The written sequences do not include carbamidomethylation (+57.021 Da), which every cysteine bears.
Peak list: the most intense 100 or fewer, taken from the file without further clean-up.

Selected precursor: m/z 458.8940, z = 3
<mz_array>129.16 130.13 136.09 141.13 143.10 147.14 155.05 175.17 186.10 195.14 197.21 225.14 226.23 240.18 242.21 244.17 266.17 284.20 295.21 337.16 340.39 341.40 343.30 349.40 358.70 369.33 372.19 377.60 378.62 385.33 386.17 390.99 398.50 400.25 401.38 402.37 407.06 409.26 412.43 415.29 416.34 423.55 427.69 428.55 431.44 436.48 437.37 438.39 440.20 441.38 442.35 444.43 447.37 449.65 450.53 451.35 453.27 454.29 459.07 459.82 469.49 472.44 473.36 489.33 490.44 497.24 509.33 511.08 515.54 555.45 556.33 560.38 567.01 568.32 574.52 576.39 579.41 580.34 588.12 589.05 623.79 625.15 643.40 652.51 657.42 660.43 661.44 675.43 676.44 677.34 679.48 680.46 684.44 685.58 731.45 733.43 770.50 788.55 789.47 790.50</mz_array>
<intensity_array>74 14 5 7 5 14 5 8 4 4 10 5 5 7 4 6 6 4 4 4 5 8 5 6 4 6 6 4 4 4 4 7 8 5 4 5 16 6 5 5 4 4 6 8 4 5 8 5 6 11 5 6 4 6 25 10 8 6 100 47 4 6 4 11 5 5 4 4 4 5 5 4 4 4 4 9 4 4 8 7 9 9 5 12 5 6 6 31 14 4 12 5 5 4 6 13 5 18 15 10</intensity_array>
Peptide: AGACAHQPQIGHK
Match confidence: firm, 99%
PTMs: only the fixed ones
Share of listed intensity explained: 18%
Cleavages seen: 7 of 12
Source protein: Prokineticin domain-containing protein (A0A913XK20)
Species: Exaiptasia diaphana
Order taken from the database: A3-H6, P8-I10
What each peak is:
147.14 y1
284.20 y2
341.40 y3
679.48 y6
623.79 y11^2
652.51 y12^2
129.16 b2
568.32 b6
437.37 y4-NH3
453.27 p-H2O^3
680.46 y6 iso1

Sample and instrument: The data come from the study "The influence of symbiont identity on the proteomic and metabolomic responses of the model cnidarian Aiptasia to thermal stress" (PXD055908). In terms of species, the sample is from Exaiptasia diaphana. Conditions of this sample: material: host tissue fraction (symbionts removed). Protease: trypsin. The instrument was Orbitrap Fusion Lumos, and the fragmentation method was HCD. Low-resolution MS/MS; allow 0.5 m/z on fragment masses.